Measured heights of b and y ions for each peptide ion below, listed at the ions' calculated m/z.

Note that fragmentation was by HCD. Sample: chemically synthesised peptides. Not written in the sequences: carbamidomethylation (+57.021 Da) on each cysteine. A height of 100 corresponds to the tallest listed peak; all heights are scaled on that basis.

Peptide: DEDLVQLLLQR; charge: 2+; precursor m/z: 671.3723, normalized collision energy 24
[175.119, 10%] [y1]
[245.077, 16%] [b2]
[303.178, 18%] [y2]
[360.104, 58%] [b3]
[385.748, 1%] [y6++]
[416.262, 39%] [y3]
[435.282, 2%] [y7++]
[473.188, 45%] [b4]
[529.346, 30%] [y4]
[549.338, 2%] [y9++]
[572.256, 25%] [b5]
[642.430, 32%] [y5]
[700.315, 7%] [b6]
[770.488, 100%] [y6]
[813.399, 14%] [b7]
[869.557, 57%] [y7]
[926.483, 11%] [b8]
[982.641, 10%] [y8]
[1039.567, 4%] [b9]
[1097.668, 16%] [y9]

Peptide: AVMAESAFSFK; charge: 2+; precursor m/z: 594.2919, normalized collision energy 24
[147.113, 3%] [y1]
[171.113, 58%] [b2]
[294.181, 4%] [y2]
[302.153, 26%] [b3]
[373.190, 12%] [b4]
[381.213, 11%] [y3]
[502.233, 5%] [b5]
[509.239, 74%] [y9++]
[528.282, 10%] [y4]
[558.773, 5%] [y10++]
[589.265, 2%] [b6]
[599.319, 10%] [y5]
[660.302, 2%] [b7]
[686.351, 33%] [y6]
[807.371, 1%] [b8]
[815.393, 55%] [y7]
[886.430, 80%] [y8]
[1017.471, 100%] [y9]

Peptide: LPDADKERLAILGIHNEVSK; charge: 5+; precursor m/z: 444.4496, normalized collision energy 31
[147.113, 63%] [y1]
[211.144, 10%] [b2]
[234.145, 57%] [y2]
[326.171, 3%] [b3]
[333.213, 20%] [y3]
[357.182, 90%] [y6++]
[397.208, 100%] [b4]
[413.725, 13%] [y7++]
[442.235, 40%] [y8++]
[462.256, 13%] [y4]
[483.956, 7%] [y13+++]
[498.777, 60%] [y9++]
[519.783, 10%] [b9++]
[555.301, 47%] [b10++]
[569.669, 33%] [y15+++]
[576.299, 57%] [y5]
[586.328, 7%] [b16+++]
[590.838, 7%] [y11++]
[608.011, 20%] [y16+++]
[611.843, 17%] [b11++]
[629.343, 7%] [b17+++]
[631.690, 50%] [y17+++]
[670.032, 90%] [y18+++]
[696.896, 20%] [b13++]
[713.358, 47%] [y6]
[789.952, 3%] [y14++]
[883.463, 23%] [y8]
[996.547, 10%] [y9]
[1109.631, 7%] [y10]

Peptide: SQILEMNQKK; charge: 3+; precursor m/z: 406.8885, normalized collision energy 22
[147.113, 4%] [y1]
[216.098, 39%] [b2]
[275.208, 1%] [y2]
[324.679, 6%] [y5++]
[329.182, 6%] [b3]
[389.200, 8%] [y6++]
[445.742, 42%] [y7++]
[502.284, 100%] [y8++]
[517.309, 5%] [y4]
[566.313, 5%] [y9++]
[571.309, 1%] [b5]
[648.350, 10%] [y5]
[777.392, 21%] [y6]
[890.476, 6%] [y7]

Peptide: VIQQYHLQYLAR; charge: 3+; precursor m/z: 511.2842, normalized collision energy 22
[213.160, 31%] [b2]
[341.218, 4%] [b3]
[359.240, 1%] [y3]
[450.756, 3%] [y7++]
[522.303, 3%] [y4]
[532.288, 10%] [y8++]
[587.306, 5%] [b9++]
[596.317, 15%] [y9++]
[632.340, 2%] [b5]
[650.362, 2%] [y5]
[660.346, 100%] [y10++]
[716.888, 18%] [y11++]
[763.446, 1%] [y6]
[1063.568, 1%] [y8]

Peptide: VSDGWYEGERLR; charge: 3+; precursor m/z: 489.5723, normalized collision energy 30
[175.119, 4%] [y1]
[187.108, 7%] [b2]
[315.688, 4%] [y5++]
[444.304, 2%] [y3]
[461.741, 8%] [y7++]
[554.780, 5%] [y8++]
[583.291, 56%] [y9++]
[630.368, 2%] [y5]
[640.805, 51%] [y10++]
[684.321, 100%] [y11++]
[922.474, 1%] [y7]

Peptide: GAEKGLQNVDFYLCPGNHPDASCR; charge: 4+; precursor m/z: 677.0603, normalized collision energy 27
[129.066, 4%] [b2]
[175.119, 3%] [y1]
[258.108, 1%] [b3]
[342.687, 3%] [b7++]
[353.153, 2%] [y6++]
[370.830, 3%] [y10+++]
[386.203, 2%] [b4]
[399.709, 15%] [b8++]
[421.682, 2%] [y7++]
[422.182, 3%] [y3]
[424.173, 4%] [y11+++]
[443.225, 1%] [b5]
[449.243, 5%] [b9++]
[461.868, 2%] [y12+++]
[478.704, 1%] [y8++]
[493.219, 7%] [y4]
[506.757, 10%] [b10++]
[507.215, 7%] [y9++]
[516.222, 2%] [y13+++]
[555.741, 100%] [y10++]
[556.309, 10%] [b6]
[565.245, 3%] [y14+++]
[580.291, 4%] [b11++]
[635.756, 67%] [y11++]
[661.822, 4%] [b12++]
[684.367, 18%] [b7]
[692.298, 62%] [y12++]
[705.298, 27%] [y6]
[718.364, 2%] [b13++]
[773.830, 41%] [y13++]
[798.410, 30%] [b8]
[842.357, 8%] [y7]
[844.374, 1%] [b23+++]
[847.364, 26%] [y14++]
[897.479, 6%] [b9]
[904.878, 48%] [y15++]
[954.412, 1%] [y16++]
[1012.506, 17%] [b10]
[1013.422, 1%] [y9]
[1110.474, 21%] [y10]
[1142.526, 2%] [b21++]
[1159.574, 8%] [b11]
[1270.505, 3%] [y11]
[1322.638, 4%] [b12]

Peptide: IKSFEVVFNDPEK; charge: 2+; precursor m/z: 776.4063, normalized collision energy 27
[147.113, 6%] [y1]
[242.186, 48%] [b2]
[276.155, 2%] [y2]
[329.218, 14%] [b3]
[373.208, 64%] [y3]
[476.287, 4%] [b4]
[488.235, 7%] [y4]
[602.278, 11%] [y5]
[605.329, 10%] [b5]
[704.398, 17%] [b6]
[719.864, 48%] [y12++]
[749.346, 33%] [y6]
[803.466, 20%] [b7]
[848.415, 39%] [y7]
[947.483, 30%] [y8]
[950.535, 5%] [b8]
[1064.578, 3%] [b9]
[1076.526, 26%] [y9]
[1179.604, 30%] [b10]
[1223.594, 22%] [y10]
[1310.626, 100%] [y11]
[1405.700, 3%] [b12]

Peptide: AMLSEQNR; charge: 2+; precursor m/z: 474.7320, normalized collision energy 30
[175.119, 5%] [y1]
[203.085, 33%] [b2]
[289.162, 3%] [y2]
[316.169, 3%] [b3]
[373.693, 6%] [y6++]
[417.220, 13%] [y3]
[546.263, 20%] [y4]
[633.295, 98%] [y5]
[746.379, 100%] [y6]
[877.420, 2%] [y7]

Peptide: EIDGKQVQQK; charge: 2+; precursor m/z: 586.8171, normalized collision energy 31
[147.113, 48%] [y1]
[243.134, 26%] [b2]
[275.171, 30%] [y2]
[403.230, 22%] [y3]
[408.240, 61%] [y7++]
[465.754, 100%] [y8++]
[502.298, 30%] [y4]
[522.296, 43%] [y9++]
[630.357, 48%] [y5]
[815.473, 43%] [y7]
[898.463, 17%] [b8]
[930.500, 100%] [y8]

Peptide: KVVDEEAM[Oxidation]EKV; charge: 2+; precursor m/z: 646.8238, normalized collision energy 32
[228.171, 31%] [b2]
[246.181, 33%] [y2]
[327.239, 22%] [b3]
[375.224, 11%] [y3]
[442.266, 22%] [b4]
[522.259, 17%] [y4]
[571.309, 8%] [b5]
[588.284, 3%] [b10++]
[593.296, 19%] [y5]
[700.351, 14%] [b6]
[722.339, 14%] [y6]
[771.388, 22%] [b7]
[851.382, 28%] [y7]
[918.424, 19%] [b8]
[966.408, 56%] [y8]
[1047.466, 36%] [b9]
[1065.477, 100%] [y9]
[1164.545, 31%] [y10]